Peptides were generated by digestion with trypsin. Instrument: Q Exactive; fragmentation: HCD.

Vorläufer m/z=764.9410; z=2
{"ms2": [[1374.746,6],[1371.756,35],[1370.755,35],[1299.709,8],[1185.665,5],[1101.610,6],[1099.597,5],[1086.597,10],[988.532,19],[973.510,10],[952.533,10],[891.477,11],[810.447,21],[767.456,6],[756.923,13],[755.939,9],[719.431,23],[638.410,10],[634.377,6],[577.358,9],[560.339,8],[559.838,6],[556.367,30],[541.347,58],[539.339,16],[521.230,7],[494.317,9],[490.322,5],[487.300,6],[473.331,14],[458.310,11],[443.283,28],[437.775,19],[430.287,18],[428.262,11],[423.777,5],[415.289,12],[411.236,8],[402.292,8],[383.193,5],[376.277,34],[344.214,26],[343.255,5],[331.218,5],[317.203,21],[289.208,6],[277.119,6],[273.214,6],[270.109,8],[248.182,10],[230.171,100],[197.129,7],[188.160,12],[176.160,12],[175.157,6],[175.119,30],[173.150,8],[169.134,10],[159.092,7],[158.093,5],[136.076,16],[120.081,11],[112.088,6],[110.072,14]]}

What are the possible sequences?
- (+229.16)-NVLYPGDLPVGR, confident

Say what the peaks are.
112.088 Imm-R-NH3
136.076 Imm-Y
158.093 y1-NH3
175.119 y1
230.171 intact tag
270.109 PGD internal
344.214 b1
383.193 PGDL internal
411.236 y4-NH3
415.289 a2
428.262 y4
443.283 b2
539.339 b3-NH3
541.347 y5
556.367 b3
719.431 b4
755.939 parent-H2O(2+)
810.447 y8
973.510 y9
988.532 b7
1086.597 y10
1101.610 b8
1185.665 y11

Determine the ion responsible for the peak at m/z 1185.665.
At m/z 1185.665: y11, corresponding to the last 11 residues (VLYPGDLPVGR), charge 1+.